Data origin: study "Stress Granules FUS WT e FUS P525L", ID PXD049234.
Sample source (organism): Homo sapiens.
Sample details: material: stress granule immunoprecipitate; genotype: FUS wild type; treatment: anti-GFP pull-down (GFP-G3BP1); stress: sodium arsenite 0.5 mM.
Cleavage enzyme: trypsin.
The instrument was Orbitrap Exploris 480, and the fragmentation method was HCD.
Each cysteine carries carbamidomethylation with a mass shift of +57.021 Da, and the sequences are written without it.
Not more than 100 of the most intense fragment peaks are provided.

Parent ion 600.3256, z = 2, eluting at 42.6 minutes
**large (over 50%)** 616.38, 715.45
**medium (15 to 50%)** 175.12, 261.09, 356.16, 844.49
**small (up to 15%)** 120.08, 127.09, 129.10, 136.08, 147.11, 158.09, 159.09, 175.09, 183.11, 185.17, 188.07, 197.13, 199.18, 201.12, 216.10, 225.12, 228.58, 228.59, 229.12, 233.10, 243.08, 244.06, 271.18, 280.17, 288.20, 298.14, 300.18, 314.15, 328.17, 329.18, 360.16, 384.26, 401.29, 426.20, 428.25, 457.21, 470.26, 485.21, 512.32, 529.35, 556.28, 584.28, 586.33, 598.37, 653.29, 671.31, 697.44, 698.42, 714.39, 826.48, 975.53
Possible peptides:
#1 (-17.03)-QLMEVSQLLR - 0.99
Modified residues: cyclisation to pyroglutamate on the N-terminus | Chemical formula: C52H90N14O16S | Calculated mass: 1198.6380 Da | Explained intensity: 90% | Protein match: Centrobin (CNTROB, Q8N137) | Observed mass: 1198.637 Da
Marked peaks: 158.09 is y(1)-NH3, 175.12 is y(1), 197.13 is a(2), 201.12 is int(EV-CO), 216.10 is int(SQ), 225.12 is b(2), 229.12 is int(EV), 233.10 is int(ME-CO), 243.08 is int(ME-H2O), 261.09 is int(ME), 271.18 is y(2)-NH3, 288.20 is y(2), 300.18 is y(5)-NH3++, 328.17 is a(3), 329.18 is int(SQL), 356.16 is b(3), 360.16 is int(MEV), 384.26 is y(3)-NH3, 401.29 is y(3), 428.25 is int(VSQL), 457.21 is a(4), 485.21 is b(4), 512.32 is y(4)-NH3, 529.35 is y(4), 556.28 is a(5), 584.28 is b(5), 598.37 is y(5)-H2O, 616.38 is y(5), 653.29 is b(6)-H2O, 671.31 is b(6), 697.44 is y(6)-H2O, 698.42 is y(6)-NH3, 715.45 is y(6), 826.48 is y(7)-H2O, 844.49 is y(7), 975.53 is y(8)